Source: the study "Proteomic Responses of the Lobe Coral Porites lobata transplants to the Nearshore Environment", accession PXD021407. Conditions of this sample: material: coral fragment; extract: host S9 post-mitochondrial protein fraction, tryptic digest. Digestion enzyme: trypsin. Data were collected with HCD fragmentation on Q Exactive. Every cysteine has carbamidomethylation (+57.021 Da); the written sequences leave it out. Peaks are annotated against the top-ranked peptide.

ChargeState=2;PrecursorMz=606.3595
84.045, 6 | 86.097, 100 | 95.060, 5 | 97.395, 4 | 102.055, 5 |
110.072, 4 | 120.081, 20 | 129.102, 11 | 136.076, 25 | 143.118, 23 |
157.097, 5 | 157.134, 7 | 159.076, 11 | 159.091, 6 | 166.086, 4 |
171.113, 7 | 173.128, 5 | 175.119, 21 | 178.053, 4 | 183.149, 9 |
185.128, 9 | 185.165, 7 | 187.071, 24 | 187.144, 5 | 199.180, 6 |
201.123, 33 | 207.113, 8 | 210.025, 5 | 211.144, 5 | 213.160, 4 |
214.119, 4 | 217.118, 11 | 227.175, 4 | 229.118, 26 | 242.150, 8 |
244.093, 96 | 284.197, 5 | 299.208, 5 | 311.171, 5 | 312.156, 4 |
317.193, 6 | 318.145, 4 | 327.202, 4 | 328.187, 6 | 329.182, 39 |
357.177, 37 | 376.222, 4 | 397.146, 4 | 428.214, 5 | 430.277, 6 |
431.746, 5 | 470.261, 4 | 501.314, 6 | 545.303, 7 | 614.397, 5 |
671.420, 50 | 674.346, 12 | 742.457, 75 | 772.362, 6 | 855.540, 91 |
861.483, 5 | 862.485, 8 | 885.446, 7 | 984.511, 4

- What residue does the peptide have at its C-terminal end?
  Arginine, written R.

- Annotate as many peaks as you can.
  86.097 [L/I immonium]; 244.093 [b3]; 855.540 [y8]; 742.457 [y7]; 671.420 [y6]; 329.182 [a4]; 357.177 [b4]; 187.071 [b2]; 143.118 [internal-GI-CO]; 175.119 [y1]; 159.076 [a2]; 185.128 [internal-IA]; 242.150 [internal-AGI]; 171.113 [internal-GI]; 185.165 [internal-VL-CO]; 157.134 [internal-IA-CO]; 199.180 [internal-II-CO]; 501.314 [y4]; 614.397 [y5]; 284.197 [internal-GII]; 327.202 [internal-LNV]; 214.119 [internal-NV]; 227.175 [internal-II]; 470.261 [b5]; 213.160 [internal-VL]

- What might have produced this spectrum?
  DAGIIAGLNVLR (99%)

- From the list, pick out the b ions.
  b2, b3, b4 and b5.

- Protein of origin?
  Heat shock protein 70 (PLOB_00036274, A0ABN8P469), residues 159 to 170.